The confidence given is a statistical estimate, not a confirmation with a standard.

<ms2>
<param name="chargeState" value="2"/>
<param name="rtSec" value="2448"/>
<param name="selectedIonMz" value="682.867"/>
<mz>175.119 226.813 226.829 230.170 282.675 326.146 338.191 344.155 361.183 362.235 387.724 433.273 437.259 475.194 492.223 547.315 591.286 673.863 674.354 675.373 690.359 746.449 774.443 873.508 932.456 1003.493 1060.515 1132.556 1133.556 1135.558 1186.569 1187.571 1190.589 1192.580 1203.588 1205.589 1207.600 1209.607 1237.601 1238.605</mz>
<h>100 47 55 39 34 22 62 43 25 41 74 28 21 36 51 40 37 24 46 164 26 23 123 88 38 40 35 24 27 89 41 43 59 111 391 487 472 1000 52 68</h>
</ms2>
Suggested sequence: [TMTpro]-GANQVVMGER (near certain)
Modified residues: a TMTpro tag on the N-terminus; Chemical formula: C50[13C]7H98N16[15N]2O18S; Measured neutral mass: 1363.719 Da; Stretches of unproven order: G8-E9
Fragment annotation: 175.119 is y1, 344.155 is y3-NH3, 361.183 is y3, 362.235 is b1, 433.273 is b2, 475.194 is y4-NH3, 492.223 is y4, 547.315 is b3, 591.286 is y5, 673.863 is parent-H2O++, 674.354 is parent-NH3++, 675.373 is b4, 690.359 is y6, 746.449 is a5, 774.443 is b5, 873.508 is b6, 932.456 is y8, 1003.493 is y9

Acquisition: The proteins had been digested by trypsin. The mass spectrometer used for acquisition was Orbitrap Fusion Lumos.